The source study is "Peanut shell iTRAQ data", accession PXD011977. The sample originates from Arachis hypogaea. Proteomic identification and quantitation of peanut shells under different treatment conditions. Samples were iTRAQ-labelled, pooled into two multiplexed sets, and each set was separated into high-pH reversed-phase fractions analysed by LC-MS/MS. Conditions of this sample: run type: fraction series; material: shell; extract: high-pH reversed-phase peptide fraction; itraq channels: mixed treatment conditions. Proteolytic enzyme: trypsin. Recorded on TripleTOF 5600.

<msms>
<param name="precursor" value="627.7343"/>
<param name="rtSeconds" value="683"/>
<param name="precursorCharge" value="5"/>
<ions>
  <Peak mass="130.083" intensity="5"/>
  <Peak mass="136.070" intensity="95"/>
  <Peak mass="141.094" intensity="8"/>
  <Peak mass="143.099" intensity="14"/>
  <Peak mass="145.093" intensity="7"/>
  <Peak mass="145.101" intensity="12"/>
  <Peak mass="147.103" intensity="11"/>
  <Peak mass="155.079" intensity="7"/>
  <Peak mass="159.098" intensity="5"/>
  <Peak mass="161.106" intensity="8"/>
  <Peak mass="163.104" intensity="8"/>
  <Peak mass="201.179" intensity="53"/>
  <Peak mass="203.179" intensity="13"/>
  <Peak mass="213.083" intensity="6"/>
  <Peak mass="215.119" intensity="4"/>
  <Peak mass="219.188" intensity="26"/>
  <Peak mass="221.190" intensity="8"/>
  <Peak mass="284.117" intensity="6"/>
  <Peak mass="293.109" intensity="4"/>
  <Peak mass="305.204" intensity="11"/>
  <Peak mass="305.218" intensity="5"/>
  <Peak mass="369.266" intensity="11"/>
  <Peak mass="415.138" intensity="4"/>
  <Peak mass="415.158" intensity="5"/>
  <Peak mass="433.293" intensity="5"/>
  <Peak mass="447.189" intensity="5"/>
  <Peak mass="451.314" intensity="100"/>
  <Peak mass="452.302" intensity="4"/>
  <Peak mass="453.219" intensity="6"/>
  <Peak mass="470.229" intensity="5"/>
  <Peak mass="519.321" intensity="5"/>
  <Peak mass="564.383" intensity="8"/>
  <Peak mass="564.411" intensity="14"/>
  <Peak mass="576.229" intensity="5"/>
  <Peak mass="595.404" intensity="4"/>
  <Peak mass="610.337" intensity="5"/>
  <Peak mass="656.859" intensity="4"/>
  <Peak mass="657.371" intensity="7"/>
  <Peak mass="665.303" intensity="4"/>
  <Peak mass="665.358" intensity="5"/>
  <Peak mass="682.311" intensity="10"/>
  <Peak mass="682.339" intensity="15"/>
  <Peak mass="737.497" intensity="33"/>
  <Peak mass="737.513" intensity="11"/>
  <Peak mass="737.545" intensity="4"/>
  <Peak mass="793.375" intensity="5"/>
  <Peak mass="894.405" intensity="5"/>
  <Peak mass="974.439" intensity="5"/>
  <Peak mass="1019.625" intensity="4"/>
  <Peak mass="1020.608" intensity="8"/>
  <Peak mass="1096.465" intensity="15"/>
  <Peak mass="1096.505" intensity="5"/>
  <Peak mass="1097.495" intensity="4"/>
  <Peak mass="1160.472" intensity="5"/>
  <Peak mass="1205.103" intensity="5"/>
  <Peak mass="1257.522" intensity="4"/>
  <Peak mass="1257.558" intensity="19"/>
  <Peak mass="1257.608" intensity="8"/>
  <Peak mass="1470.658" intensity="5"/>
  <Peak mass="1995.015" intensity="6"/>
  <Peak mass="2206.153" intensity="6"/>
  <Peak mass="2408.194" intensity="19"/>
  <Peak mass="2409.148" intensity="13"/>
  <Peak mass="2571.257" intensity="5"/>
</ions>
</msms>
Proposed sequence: [+304.2054]-K[+304.2054]PGEYEPSERPDPDSDYIK[+304.2054]
Match probability: 90%
Modified residues: an iTRAQ 8-plex tag on the N-terminus, an iTRAQ 8-plex tag on K1 and an iTRAQ 8-plex tag on K19
Error: +0.5 ppm
Explained intensity: 25%
Bonds covered: 7 of 18
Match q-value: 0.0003
Neutral mass: 3133.635 Da
Marked peaks: 369.27: b1^2, 447.19: internal-PGEY, 451.31: y1, 564.41: y2, 576.23: internal-PGEYE, 656.86: b6^2, 665.36: b12^3, 737.51: b1, 2206.15: b14, 2408.19: b16, 2571.26: b17